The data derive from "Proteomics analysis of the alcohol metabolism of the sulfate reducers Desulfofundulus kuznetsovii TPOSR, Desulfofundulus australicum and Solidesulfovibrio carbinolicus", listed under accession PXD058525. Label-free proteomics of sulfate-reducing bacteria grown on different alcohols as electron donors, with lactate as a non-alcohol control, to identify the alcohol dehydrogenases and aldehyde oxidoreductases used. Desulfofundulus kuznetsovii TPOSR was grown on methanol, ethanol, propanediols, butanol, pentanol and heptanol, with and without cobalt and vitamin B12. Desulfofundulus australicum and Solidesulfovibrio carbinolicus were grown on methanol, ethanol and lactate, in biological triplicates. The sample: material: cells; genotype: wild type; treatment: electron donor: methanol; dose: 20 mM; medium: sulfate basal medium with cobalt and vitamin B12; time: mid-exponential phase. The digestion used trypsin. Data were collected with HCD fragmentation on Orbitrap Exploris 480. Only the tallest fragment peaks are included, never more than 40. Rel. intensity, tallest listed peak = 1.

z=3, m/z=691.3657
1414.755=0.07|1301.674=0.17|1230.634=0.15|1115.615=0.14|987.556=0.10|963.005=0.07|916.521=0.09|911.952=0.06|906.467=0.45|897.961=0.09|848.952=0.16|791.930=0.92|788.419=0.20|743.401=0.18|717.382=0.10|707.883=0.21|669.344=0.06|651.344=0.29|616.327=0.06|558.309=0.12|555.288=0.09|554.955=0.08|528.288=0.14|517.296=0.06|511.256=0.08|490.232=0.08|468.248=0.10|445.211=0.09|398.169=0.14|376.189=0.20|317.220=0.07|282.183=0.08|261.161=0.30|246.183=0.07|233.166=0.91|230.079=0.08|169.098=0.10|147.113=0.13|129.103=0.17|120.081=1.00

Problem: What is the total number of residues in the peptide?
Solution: It has 21 residues.

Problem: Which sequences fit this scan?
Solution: FLDNPALADGAAKAAEAEAVK
Probability correct: 99%

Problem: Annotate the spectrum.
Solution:
- F immonium, 120.081
- y1-H2O, 129.103
- y1, 147.113
- int(PA), 169.098
- int(DN), 230.079
- a2, 233.166
- y2, 246.183
- b2, 261.161
- int(PAL), 282.183
- y3, 317.220
- b3, 376.189
- int(DNPA), 398.169
- int(PALAD), 468.248
- b4, 490.232
- y5, 517.296
- y12++, 558.309
- y14++, 651.344
- b14-H2O++, 669.344
- y15++, 707.883
- y7, 717.382
- y16++, 743.401
- y8, 788.419
- y17++, 791.930
- y18++, 848.952
- y19-NH3++, 897.961
- y19++, 906.467
- y9, 916.521
- y20++, 963.005
- y10, 987.556
- y12, 1115.615
- y13, 1230.634
- y14, 1301.674
- y15, 1414.755

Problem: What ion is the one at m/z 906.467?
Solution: It is y19++ at m/z 906.467: the last 19 residues (DNPALADGAAKAAEAEAVK), charge 2+.

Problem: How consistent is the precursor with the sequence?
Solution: Against the calculated m/z of 691.3601, the error is +8.0 ppm.

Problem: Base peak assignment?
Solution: Peak at m/z 120.081, assigned F immonium: the immonium ion of phenylalanine.

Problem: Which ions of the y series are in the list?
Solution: y1, y2, y3, y5, y7, y8, y9, y10, y12, y13, y14, y15, y16, y17, y18, y19 and y20.